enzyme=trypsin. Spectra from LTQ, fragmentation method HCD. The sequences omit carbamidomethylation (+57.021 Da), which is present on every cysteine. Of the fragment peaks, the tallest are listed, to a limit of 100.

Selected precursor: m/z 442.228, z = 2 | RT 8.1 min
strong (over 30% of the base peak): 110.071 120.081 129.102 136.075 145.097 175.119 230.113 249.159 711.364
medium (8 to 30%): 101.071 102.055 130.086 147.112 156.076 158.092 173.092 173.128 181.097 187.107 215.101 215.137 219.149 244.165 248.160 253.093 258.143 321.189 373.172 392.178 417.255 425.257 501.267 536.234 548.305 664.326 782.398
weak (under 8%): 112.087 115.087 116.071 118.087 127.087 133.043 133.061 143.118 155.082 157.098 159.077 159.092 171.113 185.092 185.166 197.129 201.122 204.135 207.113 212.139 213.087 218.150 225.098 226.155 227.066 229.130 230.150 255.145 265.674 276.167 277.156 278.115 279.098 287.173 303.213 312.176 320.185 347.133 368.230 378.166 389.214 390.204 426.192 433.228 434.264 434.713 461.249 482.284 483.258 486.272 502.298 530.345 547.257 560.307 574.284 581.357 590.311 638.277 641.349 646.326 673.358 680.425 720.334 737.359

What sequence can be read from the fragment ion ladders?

A neutral mass of 882.441 Da follows from the precursor at m/z 442.228 with charge 2+.

y series, read from the C-terminus, starting from water plus a proton (19.018):
y1 147.112: +128.094 = K
y2 248.160: +101.048 = T
y4 434.264: +186.104 = possibly S + V (order not shown)
y5 548.305: +114.041 = N
y6 711.364: +163.059 = Y
y7 782.398: +71.034 = A
What is left from the last y ion to MH+: 101.05 = T

The b series is read from the N-terminus and starts from a proton (1.007):
b2 173.092: +172.085 = possibly A + T (order not shown)
b ion 737.359: +564.267 = an open gap
Last b -> MH+ - H2O (whole peptide): 128.08 = K

Result: TAYN{186.104}TK, incomplete where a mass is shown.

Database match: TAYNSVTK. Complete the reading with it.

SV weighs 186.100, for the gap of 186.104.
The whole peptide comes to 882.445 Da, against 882.441 measured.

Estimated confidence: 99%
Fragment annotation: y1+ 147.11, y2+ 248.16, y4+ 434.26, y5+ 548.31, y6+ 711.36, y7+ 782.40, b2+ 173.09, b7+ 737.36, y1-H2O+ 129.10, y1-NH3+ 130.09, y2-H2O+ 230.15, b2-H2O+ 155.08, b7-NH3+ 720.33, a2+ 145.10, precursor-H2O++ 433.23, immonium Y 136.08